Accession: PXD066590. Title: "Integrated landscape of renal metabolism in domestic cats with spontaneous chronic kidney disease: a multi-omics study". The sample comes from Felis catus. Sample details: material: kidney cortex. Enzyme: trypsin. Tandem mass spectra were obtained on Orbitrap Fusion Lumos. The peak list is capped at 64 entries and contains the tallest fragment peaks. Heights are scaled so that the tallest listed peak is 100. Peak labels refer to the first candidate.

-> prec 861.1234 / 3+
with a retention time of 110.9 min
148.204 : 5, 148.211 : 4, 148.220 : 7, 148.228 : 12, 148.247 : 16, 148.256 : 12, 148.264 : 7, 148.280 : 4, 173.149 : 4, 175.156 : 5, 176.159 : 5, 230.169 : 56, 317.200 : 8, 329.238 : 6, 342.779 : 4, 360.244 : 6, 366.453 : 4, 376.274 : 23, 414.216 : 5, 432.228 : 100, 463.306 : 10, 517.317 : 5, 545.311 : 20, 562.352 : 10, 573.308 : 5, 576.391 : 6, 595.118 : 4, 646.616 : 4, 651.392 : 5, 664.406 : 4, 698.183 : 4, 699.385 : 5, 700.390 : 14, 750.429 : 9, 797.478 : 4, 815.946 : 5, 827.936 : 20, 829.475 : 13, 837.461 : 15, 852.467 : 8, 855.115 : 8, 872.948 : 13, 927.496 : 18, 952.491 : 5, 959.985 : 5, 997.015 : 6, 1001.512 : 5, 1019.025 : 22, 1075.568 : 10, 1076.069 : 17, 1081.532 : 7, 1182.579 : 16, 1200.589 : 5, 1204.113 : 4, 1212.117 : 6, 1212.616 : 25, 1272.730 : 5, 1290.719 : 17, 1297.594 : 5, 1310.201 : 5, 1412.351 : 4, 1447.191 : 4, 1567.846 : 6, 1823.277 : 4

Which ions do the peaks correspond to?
{"y1": 376.274, "y2": 562.352, "y4": 750.429, "y5": 837.461, "y6": 952.491, "y7": 1081.532, "y8": 1182.579, "y9": 1297.594, "y10(2+)": 827.936, "y14(2+)": 1019.025, "y15(2+)": 1075.568, "b1": 317.200, "b2": 432.228, "b3": 545.311, "b5": 699.385, "b7": 927.496, "b9(2+)": 700.390, "b12(2+)": 872.948, "b14(2+)": 959.985, "b2-H2O": 414.216, "a3": 517.317, "parent-H2O(3+)": 855.115, "tag ion": 230.169, "y15(2+) M+1": 1076.069}

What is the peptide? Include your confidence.
[TMT6plex]-SDLPGLDK[TMT6plex]DTEDSSTWK[TMT6plex]
Estimated probability: 0.99
Also possible: -